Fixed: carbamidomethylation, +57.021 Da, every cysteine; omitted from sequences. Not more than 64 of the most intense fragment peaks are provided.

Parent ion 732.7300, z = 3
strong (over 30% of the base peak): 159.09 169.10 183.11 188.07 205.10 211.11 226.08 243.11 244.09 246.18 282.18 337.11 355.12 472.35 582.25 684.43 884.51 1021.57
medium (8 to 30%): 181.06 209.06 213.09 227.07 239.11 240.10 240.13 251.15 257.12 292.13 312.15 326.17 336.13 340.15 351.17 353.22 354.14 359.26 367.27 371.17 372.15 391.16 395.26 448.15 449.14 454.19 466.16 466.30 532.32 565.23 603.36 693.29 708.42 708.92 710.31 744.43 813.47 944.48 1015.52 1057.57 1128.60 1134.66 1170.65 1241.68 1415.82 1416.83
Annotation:
183.11,a(2)
211.11,b(2)
240.13,int APA
246.18,y(2)
282.18,int PAL
312.15,a(3)
326.17,int PDL
340.15,b(3)
353.22,int APAL
354.14,int ENQ-H2O
359.26,y(3)
371.17,int NQQ
372.15,int ENQ
395.26,int PALL
454.19,b(4)
472.35,y(4)
532.32,int PALLH
565.23,b(5)-NH3
582.25,b(5)
603.36,int PALLHA
684.43,y(6)
693.29,b(6)-NH3
708.42,y(13)²⁺
708.92,y(13)²⁺ 13C
710.31,b(6)
813.47,y(7)
884.51,y(8)
1021.57,y(9)
1134.66,y(10)
1415.82,y(13)
1416.83,y(13) 13C
Likeliest peptide: (-17.03)-QVENQQAPALLHAEPDLLVK
Estimated confidence: 0.99
Also possible: nothing close
Mods: cyclisation to pyroglutamate on the N-terminus; Formula: C98H158N26O31; Precursor mass error: +4.3 ppm; Intensity explained: 53%; Bond coverage: 14 of 19; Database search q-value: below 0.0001; Neutral mass: 2195.168 Da; Order not shown by the fragments: Q1-V2, P8-L10, P15-D16, V19-K20

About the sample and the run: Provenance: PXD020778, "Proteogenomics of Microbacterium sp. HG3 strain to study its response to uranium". Source organism: Microbacterium sp. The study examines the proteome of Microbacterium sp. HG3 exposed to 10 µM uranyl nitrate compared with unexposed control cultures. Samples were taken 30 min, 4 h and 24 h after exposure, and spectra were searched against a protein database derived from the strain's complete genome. Sample details: strain: HG3. The digestion used trypsin. Tandem mass spectra were obtained on Q Exactive HF.